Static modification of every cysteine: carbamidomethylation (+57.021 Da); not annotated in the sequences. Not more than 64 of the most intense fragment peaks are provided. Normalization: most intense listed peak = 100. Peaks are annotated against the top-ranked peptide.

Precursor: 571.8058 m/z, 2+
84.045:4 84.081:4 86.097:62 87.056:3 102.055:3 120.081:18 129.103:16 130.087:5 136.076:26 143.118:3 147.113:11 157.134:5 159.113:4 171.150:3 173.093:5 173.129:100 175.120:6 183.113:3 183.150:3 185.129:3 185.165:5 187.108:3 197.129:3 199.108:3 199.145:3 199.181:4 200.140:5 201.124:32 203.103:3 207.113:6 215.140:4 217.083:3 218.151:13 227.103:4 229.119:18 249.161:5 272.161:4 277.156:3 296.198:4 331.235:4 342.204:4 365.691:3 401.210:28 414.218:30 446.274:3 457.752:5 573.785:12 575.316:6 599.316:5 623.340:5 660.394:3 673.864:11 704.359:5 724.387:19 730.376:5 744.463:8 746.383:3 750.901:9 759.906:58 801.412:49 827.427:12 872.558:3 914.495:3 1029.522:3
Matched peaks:
84.045 → imm. E-H2O
86.097 → imm. L/I
102.055 → imm. E
175.120 → y1
201.124 → a2
229.119 → b2
272.161 → int. LAS
342.204 → b3
401.210 → y7(2+)
446.274 → y4
457.752 → y8(2+)
575.316 → y5
704.359 → y6
801.412 → y7
914.495 → y8
1029.522 → y9
Plausible peptides:
  IDIPEELASR - very strong, 99%
Modifications: none | Mass error: -0.7 ppm | Cleavages seen: 7 of 9 | Neutral mass: 1141.597 Da

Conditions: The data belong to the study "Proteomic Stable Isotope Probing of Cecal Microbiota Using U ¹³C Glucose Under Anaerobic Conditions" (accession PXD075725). The protein sample was treated with trypsin for digestion. Mass spectrometer Orbitrap Fusion Lumos, fragmentation HCD.